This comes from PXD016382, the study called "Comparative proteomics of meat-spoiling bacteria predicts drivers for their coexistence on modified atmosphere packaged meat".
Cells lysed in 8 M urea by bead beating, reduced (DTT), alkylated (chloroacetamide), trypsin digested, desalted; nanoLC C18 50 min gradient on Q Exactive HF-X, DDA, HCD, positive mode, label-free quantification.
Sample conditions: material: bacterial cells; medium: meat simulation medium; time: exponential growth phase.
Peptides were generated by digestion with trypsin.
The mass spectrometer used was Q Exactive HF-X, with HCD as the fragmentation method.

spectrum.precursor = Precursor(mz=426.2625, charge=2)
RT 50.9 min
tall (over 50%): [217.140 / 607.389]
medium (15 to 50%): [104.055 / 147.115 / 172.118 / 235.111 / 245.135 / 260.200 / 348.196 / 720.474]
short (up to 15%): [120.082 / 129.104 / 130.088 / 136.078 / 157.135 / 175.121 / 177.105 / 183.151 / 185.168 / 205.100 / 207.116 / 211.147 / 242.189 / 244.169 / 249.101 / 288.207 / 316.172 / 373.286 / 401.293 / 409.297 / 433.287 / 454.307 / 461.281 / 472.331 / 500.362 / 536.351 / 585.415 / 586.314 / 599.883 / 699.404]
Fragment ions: {"y1": 147.115, "y2": 260.200, "y3": 373.286, "y5": 607.389, "y6": 720.474, "b2": 245.135, "y1-H2O": 129.104, "y1-NH3": 130.088, "y2-H2O": 242.189, "a2": 217.140, "internal YA-CO": 207.116, "internal YA": 235.111, "internal LYA": 348.196, "internal LYAL": 461.281, "imm M": 104.055, "imm Y": 136.078}
Potential peptides:
- MLYALLK, 95%
Formula: C41H70N8O9S
Mass error: +13.8 ppm
Share of listed intensity explained: 68%
Protein: Helix-turn-helix domain-containing protein (RAK27_10620, A0AAW9K782)
Protein positions: 1-7
Taxon: Carnobacterium maltaromaticum
Measured neutral mass: 850.510 Da
Order not shown by the fragments: Y3-A4